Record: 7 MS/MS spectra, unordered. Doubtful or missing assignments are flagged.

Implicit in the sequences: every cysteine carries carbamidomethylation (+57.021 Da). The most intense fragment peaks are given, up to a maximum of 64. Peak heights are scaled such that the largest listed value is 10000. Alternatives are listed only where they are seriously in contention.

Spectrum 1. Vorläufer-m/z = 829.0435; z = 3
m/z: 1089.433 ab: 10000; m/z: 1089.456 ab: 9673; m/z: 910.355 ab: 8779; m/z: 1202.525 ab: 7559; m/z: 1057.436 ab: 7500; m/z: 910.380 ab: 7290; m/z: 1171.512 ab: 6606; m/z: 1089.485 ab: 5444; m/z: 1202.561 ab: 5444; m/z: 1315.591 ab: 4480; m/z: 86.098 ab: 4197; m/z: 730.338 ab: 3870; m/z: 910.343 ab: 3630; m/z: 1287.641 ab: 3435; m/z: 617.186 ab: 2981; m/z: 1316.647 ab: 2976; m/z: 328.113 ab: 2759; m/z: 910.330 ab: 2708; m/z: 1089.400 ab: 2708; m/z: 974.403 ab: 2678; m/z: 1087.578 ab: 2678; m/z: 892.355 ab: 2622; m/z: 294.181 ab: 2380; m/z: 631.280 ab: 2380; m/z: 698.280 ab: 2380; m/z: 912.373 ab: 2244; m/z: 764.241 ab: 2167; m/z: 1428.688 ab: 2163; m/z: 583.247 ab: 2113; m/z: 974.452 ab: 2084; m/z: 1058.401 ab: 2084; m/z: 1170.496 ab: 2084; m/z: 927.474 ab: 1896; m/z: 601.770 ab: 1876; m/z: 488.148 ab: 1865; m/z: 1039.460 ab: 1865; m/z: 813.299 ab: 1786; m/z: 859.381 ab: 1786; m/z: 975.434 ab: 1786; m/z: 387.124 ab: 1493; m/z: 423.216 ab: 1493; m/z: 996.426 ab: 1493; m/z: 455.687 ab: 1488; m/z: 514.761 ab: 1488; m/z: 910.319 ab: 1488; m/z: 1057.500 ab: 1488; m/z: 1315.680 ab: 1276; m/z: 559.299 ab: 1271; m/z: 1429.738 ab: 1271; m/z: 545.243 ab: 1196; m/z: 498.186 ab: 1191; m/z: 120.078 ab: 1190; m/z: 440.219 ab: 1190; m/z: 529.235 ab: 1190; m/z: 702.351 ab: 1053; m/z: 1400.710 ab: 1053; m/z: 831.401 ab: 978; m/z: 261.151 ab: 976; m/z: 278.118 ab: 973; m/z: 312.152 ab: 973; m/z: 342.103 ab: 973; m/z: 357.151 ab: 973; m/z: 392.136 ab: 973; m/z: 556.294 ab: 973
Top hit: DRTSGNVEDDLIIFPDDCEFK
Est. probability: 99%
Mass error: -1.1 ppm
Bond coverage: 14 of 20
Measured neutral mass: 2484.109 Da
Identified fragments:
* 294.181 = y2+
* 423.216 = y3+
* 583.247 = y4+
* 698.280 = y5+
* 813.299 = y6+
* 910.355 = y7+
* 455.687 = y7++
* 1057.436 = y8+
* 1170.496 = y9+
* 631.280 = b6+
* 730.338 = b7+
* 859.381 = b8+
* 974.403 = b9+
* 1089.433 = b10+
* 1202.525 = b11+
* 601.770 = b11++
* 1315.591 = b12+
* 1428.688 = b13+
* 892.355 = y7-H2O+
* 702.351 = a7+
* 328.113 = int(PDD)
* 617.186 = int(PDDCE)
* 86.098 = immonium L/I
* 120.078 = immonium F

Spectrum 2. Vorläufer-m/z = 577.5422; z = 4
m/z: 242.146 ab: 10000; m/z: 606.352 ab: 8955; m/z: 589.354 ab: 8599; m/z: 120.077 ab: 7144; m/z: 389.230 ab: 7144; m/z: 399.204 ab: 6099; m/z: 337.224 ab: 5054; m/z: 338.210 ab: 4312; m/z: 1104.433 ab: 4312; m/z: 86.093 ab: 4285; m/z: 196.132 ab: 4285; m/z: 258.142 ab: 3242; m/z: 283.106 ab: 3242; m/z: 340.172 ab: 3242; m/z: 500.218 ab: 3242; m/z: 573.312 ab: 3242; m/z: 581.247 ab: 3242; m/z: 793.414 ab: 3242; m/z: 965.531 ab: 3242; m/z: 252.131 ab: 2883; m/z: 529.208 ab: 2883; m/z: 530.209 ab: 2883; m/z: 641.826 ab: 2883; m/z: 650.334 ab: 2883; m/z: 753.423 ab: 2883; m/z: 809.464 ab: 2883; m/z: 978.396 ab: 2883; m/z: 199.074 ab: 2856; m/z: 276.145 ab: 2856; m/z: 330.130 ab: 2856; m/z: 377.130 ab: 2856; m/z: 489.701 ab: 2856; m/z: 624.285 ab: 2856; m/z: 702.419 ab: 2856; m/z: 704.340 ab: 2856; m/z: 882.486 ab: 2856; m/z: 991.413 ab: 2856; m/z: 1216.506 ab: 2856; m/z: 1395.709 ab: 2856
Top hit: QIIPPGFCTNTNDFLSLLEK
Est. probability: 60%
Other possibilities: anything else - 40%
Measured neutral mass: 2306.140 Da
Identified fragments:
* 589.354 = y5+
* 242.146 = b2+
* 606.352 = b6+
* 753.423 = b7+
* 258.142 = y2-H2O+
* 337.224 = b3-H2O+
* 338.210 = b3-NH3+
* 399.204 = int(PPGF)

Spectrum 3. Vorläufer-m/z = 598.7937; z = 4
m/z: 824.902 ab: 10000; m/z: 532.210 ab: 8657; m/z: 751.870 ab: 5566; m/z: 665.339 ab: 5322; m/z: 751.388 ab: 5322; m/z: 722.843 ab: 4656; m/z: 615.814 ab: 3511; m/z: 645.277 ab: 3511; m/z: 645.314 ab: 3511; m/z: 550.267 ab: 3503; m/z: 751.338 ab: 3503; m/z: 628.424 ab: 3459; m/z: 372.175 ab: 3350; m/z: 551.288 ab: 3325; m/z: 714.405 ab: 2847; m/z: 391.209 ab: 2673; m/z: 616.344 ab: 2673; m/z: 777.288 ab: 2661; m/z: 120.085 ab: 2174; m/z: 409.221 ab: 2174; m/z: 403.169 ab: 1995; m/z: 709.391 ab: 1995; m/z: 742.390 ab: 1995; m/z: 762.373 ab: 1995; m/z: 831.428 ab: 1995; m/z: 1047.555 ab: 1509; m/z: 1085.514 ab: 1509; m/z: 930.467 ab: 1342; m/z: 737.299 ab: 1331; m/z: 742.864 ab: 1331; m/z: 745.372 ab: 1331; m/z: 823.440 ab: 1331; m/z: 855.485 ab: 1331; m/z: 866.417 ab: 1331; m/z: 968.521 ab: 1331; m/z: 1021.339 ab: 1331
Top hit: CLEELVFGDVENDEDALLRR
Est. probability: 90%
Mass error: +3.4 ppm
Bond coverage: 8 of 19
Measured neutral mass: 2391.146 Da
Identified fragments:
* 628.424 = y5+
* 551.288 = y9++
* 615.814 = y10++
* 665.339 = y11++
* 722.843 = y12++
* 824.902 = y14++
* 550.267 = y14+++
* 403.169 = b3+
* 532.210 = b4+
* 742.864 = y13-NH3++
* 372.175 = int(LEE)

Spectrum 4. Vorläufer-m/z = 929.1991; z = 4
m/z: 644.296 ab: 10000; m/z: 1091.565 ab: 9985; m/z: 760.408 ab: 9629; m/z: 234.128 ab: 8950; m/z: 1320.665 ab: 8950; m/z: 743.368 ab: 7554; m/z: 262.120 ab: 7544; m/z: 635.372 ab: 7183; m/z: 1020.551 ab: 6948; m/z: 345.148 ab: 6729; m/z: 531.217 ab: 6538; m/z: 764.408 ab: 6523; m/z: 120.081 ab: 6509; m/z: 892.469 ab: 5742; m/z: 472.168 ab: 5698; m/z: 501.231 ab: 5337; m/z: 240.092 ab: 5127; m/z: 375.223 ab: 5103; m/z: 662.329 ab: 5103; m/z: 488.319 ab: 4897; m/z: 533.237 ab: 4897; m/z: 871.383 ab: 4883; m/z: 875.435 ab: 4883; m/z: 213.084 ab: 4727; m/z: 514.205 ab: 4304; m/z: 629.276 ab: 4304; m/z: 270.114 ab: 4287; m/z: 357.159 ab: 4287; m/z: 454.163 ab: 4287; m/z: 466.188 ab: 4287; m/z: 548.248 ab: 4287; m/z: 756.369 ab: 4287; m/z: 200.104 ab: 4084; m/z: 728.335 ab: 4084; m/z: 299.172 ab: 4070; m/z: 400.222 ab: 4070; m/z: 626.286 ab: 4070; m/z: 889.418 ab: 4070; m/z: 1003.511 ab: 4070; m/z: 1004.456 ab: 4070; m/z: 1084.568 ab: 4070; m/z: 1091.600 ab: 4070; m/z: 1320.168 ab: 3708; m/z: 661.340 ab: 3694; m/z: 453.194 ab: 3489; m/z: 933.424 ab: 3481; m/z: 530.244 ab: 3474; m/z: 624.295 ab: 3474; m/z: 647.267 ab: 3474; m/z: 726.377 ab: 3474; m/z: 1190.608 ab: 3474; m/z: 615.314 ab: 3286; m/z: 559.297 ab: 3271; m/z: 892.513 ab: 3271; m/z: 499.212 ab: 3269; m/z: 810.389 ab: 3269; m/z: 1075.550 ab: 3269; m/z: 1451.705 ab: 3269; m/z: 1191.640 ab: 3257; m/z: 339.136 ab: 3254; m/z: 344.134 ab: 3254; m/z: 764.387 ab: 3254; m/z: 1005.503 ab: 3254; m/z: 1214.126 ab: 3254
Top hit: NFTQGLVEDAPDGSDASQLLHQAEVAQQEFLEVK
Est. probability: 90%
Mass error: -4.9 ppm
Bond coverage: 14 of 33
Measured neutral mass: 3712.767 Da
Identified fragments:
* 375.223 = y3+
* 635.372 = y5+
* 764.408 = y6+
* 892.469 = y7+
* 1020.551 = y8+
* 1091.565 = y9+
* 1084.568 = y19++
* 1214.126 = y22++
* 1320.168 = y24++
* 262.120 = b2+
* 548.248 = b5+
* 661.340 = b6+
* 760.408 = b7+
* 1004.456 = b9+
* 875.435 = y7-NH3+
* 1003.511 = y8-NH3+
* 1075.550 = y19-H2O++
* 530.244 = b5-H2O+
* 531.217 = b5-NH3+
* 644.296 = b6-NH3+
* 743.368 = b7-NH3+
* 200.104 = int(QA)
* 299.172 = int(QGL)
* 400.222 = int(TQGL)
* 472.168 = int(PDGSD)
* 533.237 = int(QQEF)
* 120.081 = immonium F
* 1320.665 = y24++ iso1

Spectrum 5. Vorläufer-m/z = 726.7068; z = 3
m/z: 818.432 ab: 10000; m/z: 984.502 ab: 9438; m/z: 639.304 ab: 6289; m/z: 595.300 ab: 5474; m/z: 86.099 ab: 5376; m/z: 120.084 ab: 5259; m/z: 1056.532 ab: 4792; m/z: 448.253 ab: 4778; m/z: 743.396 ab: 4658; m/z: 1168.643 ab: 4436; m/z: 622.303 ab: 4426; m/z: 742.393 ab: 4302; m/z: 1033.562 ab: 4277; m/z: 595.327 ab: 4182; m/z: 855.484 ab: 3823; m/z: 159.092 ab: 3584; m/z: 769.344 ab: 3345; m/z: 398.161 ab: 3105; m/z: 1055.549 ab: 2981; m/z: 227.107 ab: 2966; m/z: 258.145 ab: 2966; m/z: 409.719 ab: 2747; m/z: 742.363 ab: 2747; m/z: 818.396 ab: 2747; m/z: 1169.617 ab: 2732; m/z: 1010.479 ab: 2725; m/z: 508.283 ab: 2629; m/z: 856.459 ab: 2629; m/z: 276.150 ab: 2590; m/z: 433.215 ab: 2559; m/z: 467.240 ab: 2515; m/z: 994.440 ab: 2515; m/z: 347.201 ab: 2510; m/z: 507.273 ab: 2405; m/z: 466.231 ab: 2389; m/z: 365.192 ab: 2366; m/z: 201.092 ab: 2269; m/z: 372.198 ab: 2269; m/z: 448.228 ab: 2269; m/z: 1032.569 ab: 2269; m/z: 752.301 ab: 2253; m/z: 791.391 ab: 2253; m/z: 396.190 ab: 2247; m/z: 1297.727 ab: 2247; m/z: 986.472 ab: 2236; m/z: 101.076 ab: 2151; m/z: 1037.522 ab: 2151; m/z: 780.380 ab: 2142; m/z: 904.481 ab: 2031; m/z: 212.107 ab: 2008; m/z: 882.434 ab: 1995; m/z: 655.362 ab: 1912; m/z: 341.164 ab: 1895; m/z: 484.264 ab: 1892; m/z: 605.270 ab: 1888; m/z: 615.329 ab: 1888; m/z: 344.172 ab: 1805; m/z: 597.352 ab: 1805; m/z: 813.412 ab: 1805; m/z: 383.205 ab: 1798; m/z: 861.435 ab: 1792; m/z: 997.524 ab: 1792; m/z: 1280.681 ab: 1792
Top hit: ANWPENGLQLAEIFFTAEK
Est. probability: 90%
Mass error: +8.8 ppm
Bond coverage: 6 of 18
Measured neutral mass: 2177.099 Da
Identified fragments:
* 276.150 = y2+
* 595.300 = y5+
* 742.363 = y6+
* 984.502 = y8+
* 1055.549 = y9+
* 1168.643 = y10+
* 1010.479 = b9+
* 258.145 = y2-H2O+
* 1037.522 = y9-H2O+
* 752.301 = b7-NH3+
* 344.172 = a3+
* 396.190 = int(FFT)
* 639.304 = int(PENGLQ)
* 86.099 = immonium L/I
* 159.092 = immonium W

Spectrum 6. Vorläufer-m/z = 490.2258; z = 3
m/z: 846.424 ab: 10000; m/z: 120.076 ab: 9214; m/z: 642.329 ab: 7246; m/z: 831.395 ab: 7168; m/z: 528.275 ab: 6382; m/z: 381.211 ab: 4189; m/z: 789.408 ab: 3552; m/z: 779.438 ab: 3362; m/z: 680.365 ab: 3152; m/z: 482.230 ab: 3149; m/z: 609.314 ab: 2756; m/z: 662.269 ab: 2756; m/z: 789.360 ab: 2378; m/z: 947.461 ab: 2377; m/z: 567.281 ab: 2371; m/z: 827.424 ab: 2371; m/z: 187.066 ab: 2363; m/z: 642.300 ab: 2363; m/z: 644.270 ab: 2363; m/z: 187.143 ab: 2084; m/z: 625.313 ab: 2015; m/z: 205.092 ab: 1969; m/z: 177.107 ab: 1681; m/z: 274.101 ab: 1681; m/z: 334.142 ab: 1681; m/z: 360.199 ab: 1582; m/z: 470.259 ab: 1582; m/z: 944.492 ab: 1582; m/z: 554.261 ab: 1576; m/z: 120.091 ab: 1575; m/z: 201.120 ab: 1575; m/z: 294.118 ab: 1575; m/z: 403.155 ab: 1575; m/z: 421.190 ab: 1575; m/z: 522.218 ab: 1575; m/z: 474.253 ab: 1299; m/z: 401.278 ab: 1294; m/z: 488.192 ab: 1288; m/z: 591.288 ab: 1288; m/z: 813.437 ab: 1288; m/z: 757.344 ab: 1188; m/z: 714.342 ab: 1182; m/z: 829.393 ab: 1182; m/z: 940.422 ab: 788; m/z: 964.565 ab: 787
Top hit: FGESTTGFNFSFK
Est. probability: 99%
Mass error: -7.8 ppm
Bond coverage: 7 of 12
Measured neutral mass: 1467.656 Da
Identified fragments:
* 381.211 = y3+
* 528.275 = y4+
* 642.329 = y5+
* 789.408 = y6+
* 846.424 = y7+
* 947.461 = y8+
* 334.142 = b3+
* 522.218 = b5+
* 829.393 = y7-NH3+
* 403.155 = b4-H2O+
* 662.269 = b7-H2O+

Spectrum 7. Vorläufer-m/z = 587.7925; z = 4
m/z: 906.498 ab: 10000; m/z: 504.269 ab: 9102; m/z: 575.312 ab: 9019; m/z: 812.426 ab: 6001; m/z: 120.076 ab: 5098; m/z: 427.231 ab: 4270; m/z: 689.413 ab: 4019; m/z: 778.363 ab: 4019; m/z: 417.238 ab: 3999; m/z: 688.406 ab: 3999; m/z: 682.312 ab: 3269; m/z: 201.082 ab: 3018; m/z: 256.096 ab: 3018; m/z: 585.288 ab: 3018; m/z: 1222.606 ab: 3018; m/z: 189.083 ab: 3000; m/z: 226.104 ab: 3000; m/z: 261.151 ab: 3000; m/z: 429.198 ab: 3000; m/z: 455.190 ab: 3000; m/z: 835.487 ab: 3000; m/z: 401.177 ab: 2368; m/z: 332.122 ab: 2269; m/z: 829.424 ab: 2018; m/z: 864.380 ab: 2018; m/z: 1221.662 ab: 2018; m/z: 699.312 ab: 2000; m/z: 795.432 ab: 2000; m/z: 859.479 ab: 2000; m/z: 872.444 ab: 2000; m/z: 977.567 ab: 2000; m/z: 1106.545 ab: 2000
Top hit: NSAQIANLVSEDEAAFLASLER
Est. probability: 90%
Mass error: -10.5 ppm
Bond coverage: 8 of 21
Measured neutral mass: 2347.141 Da
Identified fragments:
* 417.238 = y3+
* 504.269 = y4+
* 575.312 = y5+
* 688.406 = y6+
* 906.498 = y8+
* 401.177 = b4+
* 585.288 = b6+
* 812.426 = b8+
* 256.096 = b3-NH3+
* 682.312 = b7-NH3+
* 427.231 = int(QIAN)

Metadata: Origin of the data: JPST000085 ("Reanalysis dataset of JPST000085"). The material is from Homo sapiens. The proteins had been digested by trypsin. The peptides were measured on TripleTOF 5600.